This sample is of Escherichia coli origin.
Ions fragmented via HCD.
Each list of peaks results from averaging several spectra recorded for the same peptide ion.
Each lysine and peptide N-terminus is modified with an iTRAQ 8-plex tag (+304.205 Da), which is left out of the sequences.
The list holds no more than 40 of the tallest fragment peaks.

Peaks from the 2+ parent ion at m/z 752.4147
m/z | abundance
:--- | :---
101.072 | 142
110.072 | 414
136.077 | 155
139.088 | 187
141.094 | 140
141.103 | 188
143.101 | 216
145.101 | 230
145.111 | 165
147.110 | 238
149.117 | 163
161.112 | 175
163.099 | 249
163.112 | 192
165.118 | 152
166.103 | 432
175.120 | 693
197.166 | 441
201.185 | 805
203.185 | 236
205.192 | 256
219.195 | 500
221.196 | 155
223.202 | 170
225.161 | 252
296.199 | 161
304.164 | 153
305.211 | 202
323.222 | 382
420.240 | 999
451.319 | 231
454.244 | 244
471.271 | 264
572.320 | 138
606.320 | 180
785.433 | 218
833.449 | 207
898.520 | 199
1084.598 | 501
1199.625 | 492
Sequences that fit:
1. DWLNVTPAQR | very strong
Intensity explained: 35%
Backbone bonds with an ion: 7 of 9
Protein match: Probable L,D-transpeptidase YcbB (ycbB, P22525)
Position in protein: 346-355
Species: Escherichia coli
Fragment ions: 175.120 y1 +R, 471.271 y4 +PAQ, 572.320 y5 +T, 785.433 y7 +NV, 898.520 y8 +L, 1084.598 y9 +W, 420.240 b1 +D, 606.320 b2 +W, 833.449 b4 +LN, 454.244 y4-NH3, 101.072 imm(Q), 305.211 intact tag